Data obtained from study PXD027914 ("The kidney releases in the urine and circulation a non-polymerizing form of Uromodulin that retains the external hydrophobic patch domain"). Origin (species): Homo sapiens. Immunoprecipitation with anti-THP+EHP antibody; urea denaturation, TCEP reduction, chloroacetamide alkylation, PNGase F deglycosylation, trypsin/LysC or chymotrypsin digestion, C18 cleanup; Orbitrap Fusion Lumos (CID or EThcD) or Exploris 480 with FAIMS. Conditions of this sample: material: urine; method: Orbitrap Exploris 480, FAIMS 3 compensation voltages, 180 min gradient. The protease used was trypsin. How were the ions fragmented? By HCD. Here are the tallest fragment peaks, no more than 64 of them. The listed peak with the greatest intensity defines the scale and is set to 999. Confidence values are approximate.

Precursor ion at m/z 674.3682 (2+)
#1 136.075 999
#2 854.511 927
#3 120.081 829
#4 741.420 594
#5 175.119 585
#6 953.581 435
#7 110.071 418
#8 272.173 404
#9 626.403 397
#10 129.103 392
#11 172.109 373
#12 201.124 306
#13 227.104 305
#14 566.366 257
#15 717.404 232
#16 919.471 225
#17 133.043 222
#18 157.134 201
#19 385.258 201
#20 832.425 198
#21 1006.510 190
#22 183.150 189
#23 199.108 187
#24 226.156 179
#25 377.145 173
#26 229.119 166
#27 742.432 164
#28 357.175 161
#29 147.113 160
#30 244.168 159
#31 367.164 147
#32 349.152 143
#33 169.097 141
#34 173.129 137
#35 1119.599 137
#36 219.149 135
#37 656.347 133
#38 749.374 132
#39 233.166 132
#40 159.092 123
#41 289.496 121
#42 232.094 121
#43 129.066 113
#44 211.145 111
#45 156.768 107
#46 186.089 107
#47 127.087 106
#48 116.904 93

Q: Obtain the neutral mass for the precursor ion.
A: 1346.722 Da, the result of (m/z minus 1.00728) times 2.

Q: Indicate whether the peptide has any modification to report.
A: No, none to report.

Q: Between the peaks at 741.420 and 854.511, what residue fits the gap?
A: The separation is 113.091, consistent with leucine or isoleucine (L/I) at residue mass 113.084.

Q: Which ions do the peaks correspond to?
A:
mz,ion
136.075,Y immonium
175.119,y_1
232.094,b_3
272.173,y_2
377.145,b_4-H2O
385.258,y_3
626.403,y_5
741.420,y_6
854.511,y_7
953.581,y_8

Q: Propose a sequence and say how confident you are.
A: SGSYVLDQILPR (99%)

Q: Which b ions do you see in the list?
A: b3.

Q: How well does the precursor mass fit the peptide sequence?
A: m/z (calc) = 674.3670; error = +1.8 ppm.

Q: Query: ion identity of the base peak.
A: The signal at m/z 136.075 is annotated Y immonium: the immonium ion of tyrosine.

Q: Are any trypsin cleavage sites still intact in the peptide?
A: Missed cleavages: none.